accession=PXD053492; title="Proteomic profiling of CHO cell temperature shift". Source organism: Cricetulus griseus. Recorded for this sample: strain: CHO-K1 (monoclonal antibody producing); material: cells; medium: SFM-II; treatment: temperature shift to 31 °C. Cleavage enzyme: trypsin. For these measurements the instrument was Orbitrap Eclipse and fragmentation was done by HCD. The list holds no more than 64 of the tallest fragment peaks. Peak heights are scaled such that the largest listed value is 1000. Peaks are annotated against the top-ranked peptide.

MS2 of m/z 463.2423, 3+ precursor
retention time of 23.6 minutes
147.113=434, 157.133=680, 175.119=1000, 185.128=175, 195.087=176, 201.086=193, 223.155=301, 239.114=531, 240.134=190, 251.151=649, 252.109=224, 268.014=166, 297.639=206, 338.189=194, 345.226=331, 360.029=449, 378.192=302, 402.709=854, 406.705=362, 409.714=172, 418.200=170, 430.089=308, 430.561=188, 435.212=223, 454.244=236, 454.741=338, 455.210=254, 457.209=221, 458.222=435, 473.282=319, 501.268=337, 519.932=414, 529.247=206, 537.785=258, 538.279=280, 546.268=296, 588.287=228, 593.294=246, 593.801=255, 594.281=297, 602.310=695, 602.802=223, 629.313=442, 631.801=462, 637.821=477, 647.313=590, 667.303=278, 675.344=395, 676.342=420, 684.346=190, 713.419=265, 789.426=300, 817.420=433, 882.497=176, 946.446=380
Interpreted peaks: 157.133: a2+, 175.119: y1+, 185.128: b2+, 345.226: y3+, 458.222: b8++, 473.282: y4+, 537.785: y9++, 593.294: y10-H2O++, 602.310: y10++, 629.313: y11-NH3++, 637.821: y11++, 817.420: y7+, 946.446: y8+
Interpretation: LAEKESQEQGLR
Confidence: confident
Other contenders: -
Modified residues: none
Molecular formula: C57H98N18O22
Mass error: -3.8 ppm
Explained intensity: 31%
Bond coverage: 8 of 11